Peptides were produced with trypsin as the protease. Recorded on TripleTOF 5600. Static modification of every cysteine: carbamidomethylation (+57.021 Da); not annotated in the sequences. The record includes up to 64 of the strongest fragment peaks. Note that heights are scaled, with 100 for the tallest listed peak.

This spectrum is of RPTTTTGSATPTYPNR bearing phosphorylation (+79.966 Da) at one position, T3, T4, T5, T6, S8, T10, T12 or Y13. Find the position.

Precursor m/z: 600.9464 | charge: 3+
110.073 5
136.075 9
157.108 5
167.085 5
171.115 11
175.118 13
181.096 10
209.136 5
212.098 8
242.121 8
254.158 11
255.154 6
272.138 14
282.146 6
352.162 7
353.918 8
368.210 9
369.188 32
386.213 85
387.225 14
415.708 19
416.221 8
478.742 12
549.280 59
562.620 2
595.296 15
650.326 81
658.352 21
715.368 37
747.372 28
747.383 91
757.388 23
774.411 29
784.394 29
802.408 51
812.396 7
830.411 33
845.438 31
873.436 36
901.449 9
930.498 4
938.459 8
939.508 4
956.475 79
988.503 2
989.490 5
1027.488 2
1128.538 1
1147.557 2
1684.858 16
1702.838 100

T10 accounts for b_8 at 802.408 and b_9 at 873.436, which S8 cannot do. The evidence from y_5 at 650.326 and y_6 at 747.383 fits T10 and not T12. Compatible with y_4 at 549.280, y_5 at 650.326 and y_6 at 747.383: T10. Not compatible: Y13. Modified at T10: RPTTTTGSAT[+79.9663]PTYPNR.

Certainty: 0.99
Peak labels:
ion	m/z
y_1	175.118
y_3	386.213
y_4	549.280
y_5	650.326
y_6	747.383
b_2	254.158
b_6	658.352
b_7	715.368
b_8	802.408
b_9	873.436
y_1-H2O	157.108
y_2-NH3	272.138
y_3-NH3	369.188
y_7-H3PO4	830.411
y_7-H3PO4++	415.708
y_8-H3PO4	901.449
y_9-H3PO4	988.503
b_8-H2O	784.394
b_10-H3PO4	956.475
b_10-H3PO4++	478.742
a_8	774.411
imm. Y	136.075